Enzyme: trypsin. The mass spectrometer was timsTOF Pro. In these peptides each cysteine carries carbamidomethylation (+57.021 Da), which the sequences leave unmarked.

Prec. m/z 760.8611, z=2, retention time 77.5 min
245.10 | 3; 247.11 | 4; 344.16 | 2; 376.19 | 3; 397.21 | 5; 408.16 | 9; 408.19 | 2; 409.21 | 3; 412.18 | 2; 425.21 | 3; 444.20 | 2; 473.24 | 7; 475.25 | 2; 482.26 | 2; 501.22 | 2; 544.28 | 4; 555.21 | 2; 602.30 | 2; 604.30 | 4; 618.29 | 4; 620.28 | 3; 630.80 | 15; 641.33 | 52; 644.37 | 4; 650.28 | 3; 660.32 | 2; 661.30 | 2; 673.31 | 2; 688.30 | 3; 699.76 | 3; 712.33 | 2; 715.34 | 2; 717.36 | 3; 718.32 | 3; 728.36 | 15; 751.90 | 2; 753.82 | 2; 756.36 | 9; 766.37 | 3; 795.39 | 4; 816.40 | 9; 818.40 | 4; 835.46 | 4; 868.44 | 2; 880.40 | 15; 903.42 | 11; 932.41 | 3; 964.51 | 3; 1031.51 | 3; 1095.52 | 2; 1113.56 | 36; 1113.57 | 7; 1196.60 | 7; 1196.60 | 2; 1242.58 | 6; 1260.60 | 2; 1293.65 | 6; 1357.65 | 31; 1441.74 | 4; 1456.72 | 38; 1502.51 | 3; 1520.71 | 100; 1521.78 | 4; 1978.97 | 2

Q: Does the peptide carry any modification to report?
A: Yes, the peptide is modified: oxidation on M3.

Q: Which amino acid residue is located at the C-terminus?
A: Lysine, written K.

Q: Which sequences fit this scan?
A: YPM[Oxidation]PIFDPFYSK
Confidence in the match: 0.99

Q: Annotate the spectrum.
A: 376.19 is internal IFD; 397.21 is y3; 408.16 is b3; 408.19 is internal PFY; 473.24 is internal PIFD; 544.28 is y4; 602.30 is internal PM[Oxidation]PIF; 618.29 is b5; 630.80 is y10 2+; 641.33 is y5; 717.36 is internal PIFDPF; 756.36 is y6; 880.40 is b7; 903.42 is y7; 1113.56 is y9; 1196.60 is y10-CH4SO; 1242.58 is y10-H2O; 1260.60 is y10; 1293.65 is y11-CH4SO; 1357.65 is y11; 1520.71 is prec

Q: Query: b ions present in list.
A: b3, b5 and b7.

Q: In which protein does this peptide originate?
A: Mucin-2-like (LOC113055004, A0A6P6KWS1, Carassius auratus), residues 338 to 349; number of other genes with the same peptide: 10.